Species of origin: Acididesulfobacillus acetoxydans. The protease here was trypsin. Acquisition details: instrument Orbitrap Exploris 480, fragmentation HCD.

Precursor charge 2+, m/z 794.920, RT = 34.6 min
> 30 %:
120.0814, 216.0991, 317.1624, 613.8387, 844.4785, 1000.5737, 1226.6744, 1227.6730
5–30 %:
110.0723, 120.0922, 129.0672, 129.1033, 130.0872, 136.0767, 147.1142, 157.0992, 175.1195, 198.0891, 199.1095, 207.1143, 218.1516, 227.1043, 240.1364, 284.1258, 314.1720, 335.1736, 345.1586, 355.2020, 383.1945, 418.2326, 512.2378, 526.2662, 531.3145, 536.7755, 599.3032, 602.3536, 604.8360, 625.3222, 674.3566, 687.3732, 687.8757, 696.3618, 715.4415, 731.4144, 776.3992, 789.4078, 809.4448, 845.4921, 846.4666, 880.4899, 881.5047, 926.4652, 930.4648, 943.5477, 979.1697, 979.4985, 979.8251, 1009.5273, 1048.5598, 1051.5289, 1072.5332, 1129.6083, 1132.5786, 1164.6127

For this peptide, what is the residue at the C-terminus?
Lysine, symbol K.

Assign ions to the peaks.
imm. F at 120.0814, b2 at 129.0672, y1-H2O at 129.1033, y1-NH3 at 130.0872, y1 at 147.1142, internal-GV at 157.0992, b3-H2O at 198.0891, internal-PE-CO at 199.1095, b3 at 216.0991, y2 at 218.1516, internal-PE at 227.1043, internal-PEG at 284.1258, internal-ELA at 314.1720, b4-H2O at 345.1586, internal-PEGV at 383.1945, y4 at 418.2326, internal-PEGVE at 512.2378, y5 at 531.3145, y6 at 602.3536, y12-H2O++ at 604.8360, y12++ at 613.8387, internal-PEGVEL at 625.3222, y13++ at 687.3732, y13++ M+1 at 687.8757, y7 at 715.4415, y8 at 844.4785, y9 at 943.5477, y10 at 1000.5737, y11 at 1129.6083, y12 at 1226.6744, y12 M+1 at 1227.6730

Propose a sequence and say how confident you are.
AGSFPEGVELAIAEAK
Estimated confidence: almost certain

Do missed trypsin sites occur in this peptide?
No, none.

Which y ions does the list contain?
y1, y2, y4, y5, y6, y7, y8, y9, y10, y11, y12 and y13.